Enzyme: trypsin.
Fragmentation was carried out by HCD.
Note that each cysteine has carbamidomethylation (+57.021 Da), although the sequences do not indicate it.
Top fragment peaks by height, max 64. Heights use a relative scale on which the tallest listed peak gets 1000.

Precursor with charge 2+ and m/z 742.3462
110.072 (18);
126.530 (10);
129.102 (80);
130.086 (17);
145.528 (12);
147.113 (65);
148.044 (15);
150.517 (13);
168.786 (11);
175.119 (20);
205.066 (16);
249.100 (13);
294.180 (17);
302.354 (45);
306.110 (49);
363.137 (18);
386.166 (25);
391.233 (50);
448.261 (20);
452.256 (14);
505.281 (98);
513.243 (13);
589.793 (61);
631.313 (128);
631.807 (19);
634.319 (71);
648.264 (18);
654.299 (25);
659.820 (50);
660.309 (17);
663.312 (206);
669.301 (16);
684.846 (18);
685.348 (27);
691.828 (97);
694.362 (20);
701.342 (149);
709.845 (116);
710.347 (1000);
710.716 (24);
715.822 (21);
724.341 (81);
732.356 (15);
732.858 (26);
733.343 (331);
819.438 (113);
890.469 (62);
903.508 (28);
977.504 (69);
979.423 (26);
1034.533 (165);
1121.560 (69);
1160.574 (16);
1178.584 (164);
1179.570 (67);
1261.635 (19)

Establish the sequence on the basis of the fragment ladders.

Precursor at m/z 742.3462 and 2+, hence neutral mass 1482.678 Da.

Reading the y ions from the C-terminus, with water plus a proton (19.018) as the start:
y1 147.113: +128.095 = K
y2 294.180: +147.067 = F
y3 391.233: +97.053 = P
y4 448.261: +57.028 = G
y5 505.281: +57.020 = G
y6 634.319: +129.038 = E
y8 819.438: +185.119 = perhaps G + K (order unknown)
y9 890.469: +71.031 = A
y10 977.504: +87.035 = S
y11 1034.533: +57.029 = G
y12 1121.560: +87.027 = S
y13 1178.584: +57.024 = G
How far from the last y ion to MH+? 305.10 = residues left unassigned

The b ions, taken from the N-terminus, build up from a proton (1.007):
b? 306.110: +305.103 = residues left unassigned
b? 363.137: +57.027 = G
b? 979.423: +616.286 = residues left unassigned

That gives <305.103>GSGSA<185.119>EGGPFK; these steps do not settle the rest.

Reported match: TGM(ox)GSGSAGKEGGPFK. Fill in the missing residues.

Gap 305.103 -> TGM(ox) (305.105)
Gap 185.119 -> GK (185.116)
Its calculated mass is 1482.677 Da, and the precursor gives 1482.678.

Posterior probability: 0.99
Labelled peaks:
| m/z | ion |
|---|---|
| 129.102 | y1-H2O |
| 130.086 | y1-NH3 |
| 147.113 | y1 |
| 205.066 | internal-GM(ox) |
| 294.180 | y2 |
| 306.110 | b3 |
| 363.137 | b4 |
| 386.166 | b5-CH4SO |
| 391.233 | y3 |
| 448.261 | y4 |
| 505.281 | y5 |
| 589.793 | y13++ |
| 631.313 | y14-CH4SO++ |
| 634.319 | y6 |
| 654.299 | y14-H2O++ |
| 659.820 | y15-CH4SO++ |
| 663.312 | y14++ |
| 669.301 | b15++ |
| 691.828 | y15++ |
| 710.347 | parent-CH4SO++ |
| 733.343 | parent-H2O++ |
| 819.438 | y8 |
| 890.469 | y9 |
| 977.504 | y10 |
| 979.423 | b11 |
| 1034.533 | y11 |
| 1121.560 | y12 |
| 1160.574 | y13-H2O |
| 1178.584 | y13 |